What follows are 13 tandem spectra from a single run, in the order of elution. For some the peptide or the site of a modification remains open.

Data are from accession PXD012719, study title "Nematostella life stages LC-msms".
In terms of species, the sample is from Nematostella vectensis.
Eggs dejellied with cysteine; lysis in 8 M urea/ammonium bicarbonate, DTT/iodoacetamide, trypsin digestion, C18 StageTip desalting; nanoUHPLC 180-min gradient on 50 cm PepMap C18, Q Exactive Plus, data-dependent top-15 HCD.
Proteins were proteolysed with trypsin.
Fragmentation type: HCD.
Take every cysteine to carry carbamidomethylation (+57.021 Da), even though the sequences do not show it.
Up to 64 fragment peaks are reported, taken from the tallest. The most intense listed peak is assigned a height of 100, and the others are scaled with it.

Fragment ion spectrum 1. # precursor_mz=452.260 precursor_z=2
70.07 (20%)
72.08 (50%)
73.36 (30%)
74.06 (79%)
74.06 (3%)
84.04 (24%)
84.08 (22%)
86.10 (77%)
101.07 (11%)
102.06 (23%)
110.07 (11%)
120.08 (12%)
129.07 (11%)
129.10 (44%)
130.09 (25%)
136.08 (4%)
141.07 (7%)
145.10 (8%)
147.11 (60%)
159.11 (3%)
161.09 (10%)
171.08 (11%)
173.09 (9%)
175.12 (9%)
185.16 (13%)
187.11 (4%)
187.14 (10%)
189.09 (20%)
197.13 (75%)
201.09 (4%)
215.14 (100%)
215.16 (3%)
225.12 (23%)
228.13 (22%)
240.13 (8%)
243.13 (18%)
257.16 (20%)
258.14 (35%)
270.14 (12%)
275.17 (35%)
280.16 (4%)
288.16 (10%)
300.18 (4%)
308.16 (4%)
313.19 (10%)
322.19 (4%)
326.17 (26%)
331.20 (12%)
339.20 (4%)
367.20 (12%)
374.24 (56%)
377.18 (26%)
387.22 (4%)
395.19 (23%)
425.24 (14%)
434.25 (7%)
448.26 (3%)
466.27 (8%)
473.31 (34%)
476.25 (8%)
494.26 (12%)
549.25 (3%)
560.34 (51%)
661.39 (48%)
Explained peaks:
  215.14 a2
  74.06 imm(T)
  86.10 imm(L/I)
  147.11 y1
  374.24 y3
  560.34 y5
  72.08 imm(V)
  661.39 y6
  129.10 y1-H2O
  258.14 y2-NH3
  275.17 y2
  473.31 y4
  326.17 b3-H2O
  130.09 y1-NH3
  84.04 imm(E-H2O)
  102.06 a1
  225.12 b2-H2O
  84.08 imm(K-NH3)
  228.13 int(VQ)
  189.09 int(TS)
  257.16 y2-H2O
  243.13 b2
  270.14 int(TSV-H2O)
  331.20 y6²⁺
  171.08 int(TS-H2O)
  101.07 imm(Q)
  161.09 int(TS-CO)
  288.16 int(TSV)
  322.19 y6-H2O²⁺
  387.22 int(TSVV)
  187.11 int(SV)
  159.11 int(SV-CO)
Top hit: ELTSVVQK
Match probability: 0.95

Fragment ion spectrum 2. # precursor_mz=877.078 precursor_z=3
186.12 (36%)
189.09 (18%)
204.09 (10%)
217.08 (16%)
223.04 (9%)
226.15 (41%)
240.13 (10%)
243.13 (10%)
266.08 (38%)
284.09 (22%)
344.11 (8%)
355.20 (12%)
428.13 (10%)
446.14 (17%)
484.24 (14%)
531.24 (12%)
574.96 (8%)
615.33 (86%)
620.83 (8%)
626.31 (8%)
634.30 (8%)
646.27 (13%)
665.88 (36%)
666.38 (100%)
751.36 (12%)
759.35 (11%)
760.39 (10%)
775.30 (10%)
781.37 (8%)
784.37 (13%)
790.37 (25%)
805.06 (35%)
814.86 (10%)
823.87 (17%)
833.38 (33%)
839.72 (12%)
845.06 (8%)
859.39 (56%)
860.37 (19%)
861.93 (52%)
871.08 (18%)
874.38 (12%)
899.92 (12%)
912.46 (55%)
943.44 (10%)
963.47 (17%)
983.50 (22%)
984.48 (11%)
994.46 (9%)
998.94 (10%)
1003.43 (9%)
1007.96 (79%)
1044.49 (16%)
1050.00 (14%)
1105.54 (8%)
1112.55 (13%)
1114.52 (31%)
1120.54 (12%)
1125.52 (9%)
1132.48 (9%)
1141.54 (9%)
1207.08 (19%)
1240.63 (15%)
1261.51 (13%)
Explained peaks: none made
Top hit: unidentified

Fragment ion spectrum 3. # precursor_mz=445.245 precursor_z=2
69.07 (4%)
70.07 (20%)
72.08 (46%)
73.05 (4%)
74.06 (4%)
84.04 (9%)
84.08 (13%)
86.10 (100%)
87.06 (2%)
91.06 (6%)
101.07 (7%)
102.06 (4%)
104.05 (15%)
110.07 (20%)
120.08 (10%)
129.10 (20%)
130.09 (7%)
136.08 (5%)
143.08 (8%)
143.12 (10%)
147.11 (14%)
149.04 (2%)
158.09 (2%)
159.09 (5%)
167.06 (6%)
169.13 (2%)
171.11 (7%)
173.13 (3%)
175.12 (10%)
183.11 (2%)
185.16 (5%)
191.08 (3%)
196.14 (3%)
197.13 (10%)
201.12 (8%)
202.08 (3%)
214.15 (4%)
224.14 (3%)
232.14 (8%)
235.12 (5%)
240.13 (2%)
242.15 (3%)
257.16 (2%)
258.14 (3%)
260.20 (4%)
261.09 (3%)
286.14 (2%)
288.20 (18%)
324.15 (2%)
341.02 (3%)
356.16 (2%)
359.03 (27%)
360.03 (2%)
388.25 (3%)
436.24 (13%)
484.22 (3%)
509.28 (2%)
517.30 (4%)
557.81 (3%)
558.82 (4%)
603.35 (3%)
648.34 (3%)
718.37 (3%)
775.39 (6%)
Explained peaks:
  86.10 imm(L/I)
  129.10 y1-H2O
  104.05 imm(M)
  147.11 y1
  84.08 imm(K-NH3)
  436.24 precursor-H2O²⁺
  84.04 imm(E-H2O)
  101.07 a1
  130.09 y1-NH3
  102.06 imm(E)
  214.15 a2
  517.30 y4
  648.34 y5
  224.14 b2-H2O
  388.25 y3
  258.14 y2-NH3
  484.22 b4-H2O
  242.15 b2
  257.16 y2-H2O
  356.16 b3-NH3
Top hit: QLMELQK
Match probability: 0.70

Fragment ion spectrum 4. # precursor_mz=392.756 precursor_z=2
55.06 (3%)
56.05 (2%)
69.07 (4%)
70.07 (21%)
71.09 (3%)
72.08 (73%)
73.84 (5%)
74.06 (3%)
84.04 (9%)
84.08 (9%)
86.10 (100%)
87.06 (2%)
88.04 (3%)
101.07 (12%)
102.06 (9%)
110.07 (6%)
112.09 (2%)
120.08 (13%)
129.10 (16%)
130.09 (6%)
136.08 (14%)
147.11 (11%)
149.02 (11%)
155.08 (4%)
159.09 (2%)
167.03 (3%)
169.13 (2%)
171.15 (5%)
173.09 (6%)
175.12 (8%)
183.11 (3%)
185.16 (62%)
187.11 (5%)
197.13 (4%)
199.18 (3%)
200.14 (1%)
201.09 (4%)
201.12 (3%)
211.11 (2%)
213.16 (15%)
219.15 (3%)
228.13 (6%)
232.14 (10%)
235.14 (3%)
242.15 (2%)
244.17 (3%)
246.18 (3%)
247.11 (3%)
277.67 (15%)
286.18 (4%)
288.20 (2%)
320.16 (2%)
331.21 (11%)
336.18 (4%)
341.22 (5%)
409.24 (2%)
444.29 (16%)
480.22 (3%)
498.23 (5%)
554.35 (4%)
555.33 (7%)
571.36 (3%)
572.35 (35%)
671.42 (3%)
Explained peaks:
  86.10 imm(L/I)
  72.08 imm(V)
  185.16 a2
  572.35 y5
  444.29 y4
  213.16 b2
  101.07 imm(Q)
  331.21 y3
  232.14 y2
  84.04 imm(Q-NH3)
  175.12 y1
  555.33 y5-NH3
  228.13 int(VQ)
  341.22 b3
  671.42 y6
  242.15 int(QL)
  112.09 imm(R-NH3)
  200.14 int(VQ-CO)
Top hit: LVQLVGR
Match probability: 0.95

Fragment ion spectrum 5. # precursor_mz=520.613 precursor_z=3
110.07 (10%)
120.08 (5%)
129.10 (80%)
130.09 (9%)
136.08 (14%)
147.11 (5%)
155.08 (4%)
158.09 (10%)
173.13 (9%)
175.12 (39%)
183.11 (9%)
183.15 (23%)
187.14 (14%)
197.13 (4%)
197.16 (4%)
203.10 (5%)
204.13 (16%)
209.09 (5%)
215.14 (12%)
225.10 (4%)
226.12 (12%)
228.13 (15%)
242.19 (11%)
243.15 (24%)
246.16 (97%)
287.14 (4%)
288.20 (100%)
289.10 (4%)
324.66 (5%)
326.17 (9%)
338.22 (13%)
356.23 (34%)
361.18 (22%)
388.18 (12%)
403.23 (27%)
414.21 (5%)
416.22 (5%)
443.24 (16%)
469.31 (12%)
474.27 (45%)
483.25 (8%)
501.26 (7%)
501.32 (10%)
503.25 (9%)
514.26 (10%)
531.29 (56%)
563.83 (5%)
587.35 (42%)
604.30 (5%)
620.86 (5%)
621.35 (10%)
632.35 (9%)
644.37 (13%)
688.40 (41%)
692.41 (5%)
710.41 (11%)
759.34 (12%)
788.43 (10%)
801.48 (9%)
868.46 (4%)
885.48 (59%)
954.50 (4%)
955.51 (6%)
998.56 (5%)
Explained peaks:
  129.10 b2²⁺
  531.29 y5
  175.12 y1
  361.18 y3
  136.08 imm(Y)
  644.37 y6
  514.26 y5-NH3
  158.09 y1-NH3
  120.08 imm(F)
  414.21 y4-H2O
  954.50 y8
Top hit: KKDFSFYLVAEGR
Match probability: 0.90

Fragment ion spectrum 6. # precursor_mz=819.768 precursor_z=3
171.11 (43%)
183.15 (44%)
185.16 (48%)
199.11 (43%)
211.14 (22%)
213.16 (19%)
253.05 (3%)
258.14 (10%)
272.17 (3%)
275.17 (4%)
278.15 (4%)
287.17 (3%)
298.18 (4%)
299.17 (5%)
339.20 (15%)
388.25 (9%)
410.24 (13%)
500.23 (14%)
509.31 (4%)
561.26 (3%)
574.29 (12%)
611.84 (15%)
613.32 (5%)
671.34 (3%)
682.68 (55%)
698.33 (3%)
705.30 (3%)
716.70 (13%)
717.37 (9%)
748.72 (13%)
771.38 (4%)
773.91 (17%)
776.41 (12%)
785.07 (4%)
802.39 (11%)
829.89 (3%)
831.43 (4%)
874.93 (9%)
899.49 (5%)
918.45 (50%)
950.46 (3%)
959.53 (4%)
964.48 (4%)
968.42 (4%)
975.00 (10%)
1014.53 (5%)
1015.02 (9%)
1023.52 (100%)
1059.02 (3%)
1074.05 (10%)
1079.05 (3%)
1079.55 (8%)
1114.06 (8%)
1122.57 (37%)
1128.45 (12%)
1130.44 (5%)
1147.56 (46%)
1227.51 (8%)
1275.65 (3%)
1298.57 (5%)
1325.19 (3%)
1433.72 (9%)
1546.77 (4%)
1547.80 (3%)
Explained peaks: none made
Top hit: none found

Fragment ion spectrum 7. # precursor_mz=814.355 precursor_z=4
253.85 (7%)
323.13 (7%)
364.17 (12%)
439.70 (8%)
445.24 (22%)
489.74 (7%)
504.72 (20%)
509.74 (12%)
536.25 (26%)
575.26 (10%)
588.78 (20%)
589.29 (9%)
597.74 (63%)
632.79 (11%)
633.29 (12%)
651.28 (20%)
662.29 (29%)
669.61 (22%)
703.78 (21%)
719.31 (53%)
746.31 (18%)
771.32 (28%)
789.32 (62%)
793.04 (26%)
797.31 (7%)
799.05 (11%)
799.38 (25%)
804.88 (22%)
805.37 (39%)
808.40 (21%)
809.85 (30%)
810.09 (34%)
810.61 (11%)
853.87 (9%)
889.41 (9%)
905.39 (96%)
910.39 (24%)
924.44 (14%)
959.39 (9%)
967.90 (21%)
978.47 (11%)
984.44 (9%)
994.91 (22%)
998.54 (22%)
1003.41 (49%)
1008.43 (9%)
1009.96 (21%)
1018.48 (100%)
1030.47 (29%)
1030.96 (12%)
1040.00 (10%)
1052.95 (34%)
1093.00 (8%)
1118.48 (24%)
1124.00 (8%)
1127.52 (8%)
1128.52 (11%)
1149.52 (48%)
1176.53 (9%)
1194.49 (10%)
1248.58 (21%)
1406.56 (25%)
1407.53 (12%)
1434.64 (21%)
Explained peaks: none made
Top hit: unidentified

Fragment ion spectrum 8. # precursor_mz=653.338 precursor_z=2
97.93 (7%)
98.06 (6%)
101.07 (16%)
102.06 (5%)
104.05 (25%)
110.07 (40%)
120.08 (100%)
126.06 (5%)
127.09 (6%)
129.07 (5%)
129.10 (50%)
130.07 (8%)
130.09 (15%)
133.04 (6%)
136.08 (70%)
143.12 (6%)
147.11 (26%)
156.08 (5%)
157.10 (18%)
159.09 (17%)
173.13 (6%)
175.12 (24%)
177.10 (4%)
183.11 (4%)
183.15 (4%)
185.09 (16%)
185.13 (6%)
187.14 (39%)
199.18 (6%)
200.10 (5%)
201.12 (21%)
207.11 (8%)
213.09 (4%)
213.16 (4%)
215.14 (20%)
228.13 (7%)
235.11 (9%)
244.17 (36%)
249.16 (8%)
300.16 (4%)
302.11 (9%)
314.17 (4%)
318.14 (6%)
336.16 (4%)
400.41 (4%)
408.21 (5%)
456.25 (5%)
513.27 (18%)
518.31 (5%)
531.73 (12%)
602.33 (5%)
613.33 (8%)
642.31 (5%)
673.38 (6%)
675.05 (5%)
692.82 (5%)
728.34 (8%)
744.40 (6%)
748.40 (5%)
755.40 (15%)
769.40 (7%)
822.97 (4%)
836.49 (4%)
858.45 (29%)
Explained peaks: none made
Top hit: none found

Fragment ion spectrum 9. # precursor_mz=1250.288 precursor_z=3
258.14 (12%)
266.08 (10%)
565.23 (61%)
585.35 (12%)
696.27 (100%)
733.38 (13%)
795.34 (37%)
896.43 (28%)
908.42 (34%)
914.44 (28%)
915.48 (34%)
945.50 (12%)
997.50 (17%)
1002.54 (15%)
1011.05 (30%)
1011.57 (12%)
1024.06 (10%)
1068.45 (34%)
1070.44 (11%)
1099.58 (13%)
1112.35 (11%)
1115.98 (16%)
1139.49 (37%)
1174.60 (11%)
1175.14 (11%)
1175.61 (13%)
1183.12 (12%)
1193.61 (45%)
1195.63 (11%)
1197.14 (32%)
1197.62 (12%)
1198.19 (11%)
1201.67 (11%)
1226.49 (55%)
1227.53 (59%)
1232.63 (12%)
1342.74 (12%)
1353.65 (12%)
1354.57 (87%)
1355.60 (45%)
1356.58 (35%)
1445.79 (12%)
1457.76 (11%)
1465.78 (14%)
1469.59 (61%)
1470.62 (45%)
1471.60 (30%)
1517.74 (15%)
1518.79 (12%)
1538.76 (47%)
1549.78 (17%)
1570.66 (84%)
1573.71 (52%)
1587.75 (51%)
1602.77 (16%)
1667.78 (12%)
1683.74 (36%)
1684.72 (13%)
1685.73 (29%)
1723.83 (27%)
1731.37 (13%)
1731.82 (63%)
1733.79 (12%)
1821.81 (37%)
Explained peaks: none made
Top hit: unassigned

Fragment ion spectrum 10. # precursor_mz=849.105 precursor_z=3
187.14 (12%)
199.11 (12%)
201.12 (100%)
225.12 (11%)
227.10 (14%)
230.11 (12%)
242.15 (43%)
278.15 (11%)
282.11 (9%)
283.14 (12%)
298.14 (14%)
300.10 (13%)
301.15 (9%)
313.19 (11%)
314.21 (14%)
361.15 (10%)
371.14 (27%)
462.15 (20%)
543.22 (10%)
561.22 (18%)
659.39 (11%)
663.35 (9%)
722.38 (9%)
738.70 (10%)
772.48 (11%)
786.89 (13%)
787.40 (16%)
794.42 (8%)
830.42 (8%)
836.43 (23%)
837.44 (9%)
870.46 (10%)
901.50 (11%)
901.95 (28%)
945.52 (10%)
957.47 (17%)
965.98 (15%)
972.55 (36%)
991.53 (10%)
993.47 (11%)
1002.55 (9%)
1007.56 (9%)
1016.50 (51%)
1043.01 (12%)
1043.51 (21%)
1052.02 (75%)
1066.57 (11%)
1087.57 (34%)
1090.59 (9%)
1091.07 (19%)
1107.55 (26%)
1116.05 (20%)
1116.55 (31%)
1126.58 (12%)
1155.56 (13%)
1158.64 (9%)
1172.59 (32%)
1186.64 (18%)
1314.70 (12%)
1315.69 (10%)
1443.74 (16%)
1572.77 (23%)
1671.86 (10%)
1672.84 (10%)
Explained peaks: none made
Top hit: unknown

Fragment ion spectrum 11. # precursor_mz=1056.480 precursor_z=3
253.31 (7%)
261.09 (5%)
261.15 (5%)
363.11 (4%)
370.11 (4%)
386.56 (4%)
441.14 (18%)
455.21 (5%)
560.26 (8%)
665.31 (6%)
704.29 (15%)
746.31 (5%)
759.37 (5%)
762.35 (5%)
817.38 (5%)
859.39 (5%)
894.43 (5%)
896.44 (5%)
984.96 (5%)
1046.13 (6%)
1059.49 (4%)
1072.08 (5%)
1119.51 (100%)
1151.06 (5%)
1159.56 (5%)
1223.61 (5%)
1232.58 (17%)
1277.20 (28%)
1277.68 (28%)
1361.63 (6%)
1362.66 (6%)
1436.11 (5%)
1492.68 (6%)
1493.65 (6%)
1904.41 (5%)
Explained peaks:
  1119.51 y9
  1232.58 y10
  704.29 b6
  560.26 y9²⁺
  1492.68 y12
  1361.63 y11
  665.31 y5
  859.39 y14-NH3²⁺
  455.21 int(PEEV)
  261.09 int(ME)
  261.15 y2
  817.38 b7
  363.11 b3
Top hit: ACMNQVLAMQTGQELMEIPEEVCLMNK
Match probability: 0.90

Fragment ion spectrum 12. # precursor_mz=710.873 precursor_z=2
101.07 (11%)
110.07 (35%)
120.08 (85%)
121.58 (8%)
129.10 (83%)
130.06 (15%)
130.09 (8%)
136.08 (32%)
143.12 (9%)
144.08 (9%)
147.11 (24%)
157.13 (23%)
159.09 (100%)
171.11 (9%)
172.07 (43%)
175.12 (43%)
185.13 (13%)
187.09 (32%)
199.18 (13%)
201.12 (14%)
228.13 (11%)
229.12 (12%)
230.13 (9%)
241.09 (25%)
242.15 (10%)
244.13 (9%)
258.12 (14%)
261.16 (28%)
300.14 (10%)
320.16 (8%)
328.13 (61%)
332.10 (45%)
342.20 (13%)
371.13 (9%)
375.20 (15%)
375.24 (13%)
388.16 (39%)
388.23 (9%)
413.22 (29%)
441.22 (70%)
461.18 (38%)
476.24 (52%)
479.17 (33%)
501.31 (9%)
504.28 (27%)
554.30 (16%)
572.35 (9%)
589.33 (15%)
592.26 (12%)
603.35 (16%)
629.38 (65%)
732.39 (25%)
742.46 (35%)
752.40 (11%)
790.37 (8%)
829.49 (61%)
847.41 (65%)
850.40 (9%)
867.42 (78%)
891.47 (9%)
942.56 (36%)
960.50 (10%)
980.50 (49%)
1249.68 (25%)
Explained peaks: none made
Top hit: unassigned

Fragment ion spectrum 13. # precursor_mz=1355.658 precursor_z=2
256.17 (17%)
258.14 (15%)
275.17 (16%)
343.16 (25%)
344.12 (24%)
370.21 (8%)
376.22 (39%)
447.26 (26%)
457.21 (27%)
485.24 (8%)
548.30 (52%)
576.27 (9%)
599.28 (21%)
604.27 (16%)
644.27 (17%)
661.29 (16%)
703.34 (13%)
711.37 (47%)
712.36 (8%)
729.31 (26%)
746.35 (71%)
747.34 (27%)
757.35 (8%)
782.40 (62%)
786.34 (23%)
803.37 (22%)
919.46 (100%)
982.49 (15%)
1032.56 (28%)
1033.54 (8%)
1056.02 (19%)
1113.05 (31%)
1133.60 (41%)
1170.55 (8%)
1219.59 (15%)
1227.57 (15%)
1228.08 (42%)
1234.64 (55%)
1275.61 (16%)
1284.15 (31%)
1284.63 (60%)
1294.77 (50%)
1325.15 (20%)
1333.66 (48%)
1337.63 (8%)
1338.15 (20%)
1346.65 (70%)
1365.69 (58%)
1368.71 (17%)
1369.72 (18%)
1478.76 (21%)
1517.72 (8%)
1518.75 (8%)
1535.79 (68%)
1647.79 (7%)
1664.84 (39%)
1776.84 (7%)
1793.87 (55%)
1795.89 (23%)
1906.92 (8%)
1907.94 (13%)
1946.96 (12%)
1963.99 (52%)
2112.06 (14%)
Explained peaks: none made
Top hit: unidentified